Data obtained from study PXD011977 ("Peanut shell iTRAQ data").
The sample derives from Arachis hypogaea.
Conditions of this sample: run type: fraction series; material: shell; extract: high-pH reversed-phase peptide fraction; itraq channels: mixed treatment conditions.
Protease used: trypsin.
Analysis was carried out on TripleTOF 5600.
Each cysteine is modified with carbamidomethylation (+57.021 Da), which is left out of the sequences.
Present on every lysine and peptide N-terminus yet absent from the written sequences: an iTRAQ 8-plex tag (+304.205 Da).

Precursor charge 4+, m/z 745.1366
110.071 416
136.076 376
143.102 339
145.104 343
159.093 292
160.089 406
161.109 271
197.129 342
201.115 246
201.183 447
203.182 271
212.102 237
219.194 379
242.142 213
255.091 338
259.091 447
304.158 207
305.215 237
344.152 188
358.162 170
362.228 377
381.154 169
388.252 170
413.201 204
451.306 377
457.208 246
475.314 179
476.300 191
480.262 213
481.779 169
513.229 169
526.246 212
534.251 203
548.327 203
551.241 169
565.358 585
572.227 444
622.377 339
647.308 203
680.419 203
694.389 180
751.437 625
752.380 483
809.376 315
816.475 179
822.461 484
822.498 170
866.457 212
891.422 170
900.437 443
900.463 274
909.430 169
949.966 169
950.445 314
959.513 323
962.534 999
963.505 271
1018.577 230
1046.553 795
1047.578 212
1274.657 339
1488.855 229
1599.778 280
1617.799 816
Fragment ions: y2 (565.358), y3 (751.437), y5 (962.534), y5^2 (481.779), b1 (362.228), b2 (475.314), b3 (622.377), b5 (822.461), b6 (959.513), b6^2 (480.262), b7 (1046.553), b9 (1274.657), b12 (1617.799), y2-17 (548.327), b12-18 (1599.778), b14-18^2 (900.463), b15-18^2 (949.966), internal PMLD (457.208), immonium H (110.071), immonium W (159.093)
Potential peptides:
* GLFAEHSPMLDDISVVPNWNK, 99%
Modified residues: only the fixed ones
Monoisotopic mass: 2976.5629 Da
Precursor error: -15.3 ppm
Bond coverage: 11 of 20
Neutral mass: 2976.517 Da